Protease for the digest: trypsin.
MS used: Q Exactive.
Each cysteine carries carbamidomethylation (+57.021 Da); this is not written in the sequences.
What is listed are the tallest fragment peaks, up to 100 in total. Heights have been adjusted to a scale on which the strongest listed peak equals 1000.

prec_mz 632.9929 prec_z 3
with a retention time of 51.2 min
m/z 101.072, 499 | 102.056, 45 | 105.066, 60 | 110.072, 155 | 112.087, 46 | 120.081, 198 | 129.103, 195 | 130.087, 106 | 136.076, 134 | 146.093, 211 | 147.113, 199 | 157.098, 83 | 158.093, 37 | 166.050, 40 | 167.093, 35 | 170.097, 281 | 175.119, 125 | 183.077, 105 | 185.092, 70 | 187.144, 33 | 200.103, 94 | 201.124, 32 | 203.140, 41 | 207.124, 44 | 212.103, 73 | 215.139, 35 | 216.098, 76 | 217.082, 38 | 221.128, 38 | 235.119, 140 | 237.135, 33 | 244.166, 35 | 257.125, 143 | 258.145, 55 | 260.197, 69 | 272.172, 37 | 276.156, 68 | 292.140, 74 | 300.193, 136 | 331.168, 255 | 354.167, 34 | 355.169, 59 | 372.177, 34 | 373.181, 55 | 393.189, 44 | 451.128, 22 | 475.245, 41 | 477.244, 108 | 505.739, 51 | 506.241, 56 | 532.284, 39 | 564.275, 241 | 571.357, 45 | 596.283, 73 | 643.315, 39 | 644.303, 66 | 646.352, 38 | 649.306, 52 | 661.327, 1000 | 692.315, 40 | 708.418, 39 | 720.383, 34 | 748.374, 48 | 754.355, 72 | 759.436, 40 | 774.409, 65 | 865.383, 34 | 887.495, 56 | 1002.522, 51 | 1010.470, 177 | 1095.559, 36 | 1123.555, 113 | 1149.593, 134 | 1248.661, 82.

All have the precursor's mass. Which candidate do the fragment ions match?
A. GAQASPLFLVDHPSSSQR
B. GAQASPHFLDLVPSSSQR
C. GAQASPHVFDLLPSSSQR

Answer: C
b and y ions that find a matching peak: 6 for A, 8 for B and 16 for C.

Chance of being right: 99%
Ions assigned:
175.119: y1
477.244: y4
564.275: y5
661.327: y6
331.168: y6²⁺
774.409: y7
887.495: y8
1002.522: y9
1149.593: y10
1248.661: y11
257.125: b3
649.306: b7
748.374: b8
1010.470: b10
505.739: b10²⁺
1123.555: b11
158.093: y1-NH3
373.181: y3-NH3
643.315: y6-H2O
644.303: y6-NH3
101.072: a2
720.383: a8
1095.559: a11
157.098: int(SP-CO)
185.092: int(SP)
200.103: int(AQ)
207.124: int(PH-CO)
216.098: int(SQ)
235.119: int(PH)
237.135: int(HV)
393.189: int(ASPH)
596.283: int(PHVFD)
110.072: imm H
112.087: imm R-NH3
120.081: imm F
506.241: b10²⁺ M+1